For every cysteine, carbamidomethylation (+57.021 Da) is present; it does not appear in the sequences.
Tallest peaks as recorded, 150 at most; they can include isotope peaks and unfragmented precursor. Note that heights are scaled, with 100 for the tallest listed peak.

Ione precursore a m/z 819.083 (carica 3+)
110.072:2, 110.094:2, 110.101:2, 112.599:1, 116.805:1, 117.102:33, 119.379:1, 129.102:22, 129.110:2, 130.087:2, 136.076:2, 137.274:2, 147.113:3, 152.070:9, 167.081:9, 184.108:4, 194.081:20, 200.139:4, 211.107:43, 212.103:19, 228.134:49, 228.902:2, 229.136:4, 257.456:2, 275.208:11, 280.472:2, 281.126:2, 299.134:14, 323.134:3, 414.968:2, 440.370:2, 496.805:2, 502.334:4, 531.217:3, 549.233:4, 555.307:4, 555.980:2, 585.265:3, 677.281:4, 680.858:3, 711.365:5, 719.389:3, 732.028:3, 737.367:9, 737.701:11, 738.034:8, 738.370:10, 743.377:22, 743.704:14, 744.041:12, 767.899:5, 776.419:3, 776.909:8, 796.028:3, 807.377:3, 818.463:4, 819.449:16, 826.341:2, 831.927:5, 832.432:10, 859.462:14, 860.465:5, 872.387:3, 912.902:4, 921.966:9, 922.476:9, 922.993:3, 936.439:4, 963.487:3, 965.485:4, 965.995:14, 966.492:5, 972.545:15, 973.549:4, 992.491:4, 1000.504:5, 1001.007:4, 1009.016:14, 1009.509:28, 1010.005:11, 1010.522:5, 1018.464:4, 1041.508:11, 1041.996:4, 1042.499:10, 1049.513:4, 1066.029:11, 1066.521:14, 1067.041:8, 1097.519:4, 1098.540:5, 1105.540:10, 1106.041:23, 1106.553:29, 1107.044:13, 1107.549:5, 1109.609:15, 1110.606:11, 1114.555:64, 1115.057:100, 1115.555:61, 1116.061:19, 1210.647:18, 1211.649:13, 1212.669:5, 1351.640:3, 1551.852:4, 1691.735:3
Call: VQPNSSYQNNITHLNNENLKK - 99%
Calculated monoisotopic mass: 2454.2251 Da | Bonds covered: 14 of 20 | Organism: Homo sapiens | Residues whose order the peaks leave open: V1-Q2, Y7-Q8, N10-I11, N15-E17, N18-L19
Annotated peaks:
110.072  imm H
129.102  y1-18
130.087  y1-17
136.076  imm Y
147.113  y1
184.108  internal-PN-28
200.139  a2
211.107  b2-17
212.103  internal-PN
228.134  b2
229.136  b2 M+1
275.208  y2
281.126  internal-PNS-18
299.134  internal-PNS
502.334  y4
549.233  internal-PNSSY
555.307  y9(2+)
719.389  y12(2+)
743.377  y19(3+)
767.899  y13-17(2+)
776.419  y13(2+)
831.927  y14-17(2+)
832.432  y14-17(2+) M+1
859.462  y7
860.465  y7 M+1
921.966  y15(2+)
922.476  y15(2+) M+1
965.485  y16(2+)
972.545  y8
973.549  y8 M+1
1000.504  y17-17(2+)
1001.007  y17-17(2+) M+1
1009.016  y17(2+)
1018.464  b9
1066.029  y18(2+)
1066.521  y18(2+) M+1
1105.540  y19-18(2+)
1106.041  y19-17(2+)
1106.553  y19-17(2+) M+1
1109.609  y9
1110.606  y9 M+1
1114.555  y19(2+)
1115.057  y19(2+) M+1
1115.555  y19(2+) M+2
1116.061  y19(2+) M+3
1210.647  y10
1211.649  y10 M+1

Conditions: The specimen is from Homo sapiens. The sample was digested using trypsin. Spectra were acquired by HCD fragmentation.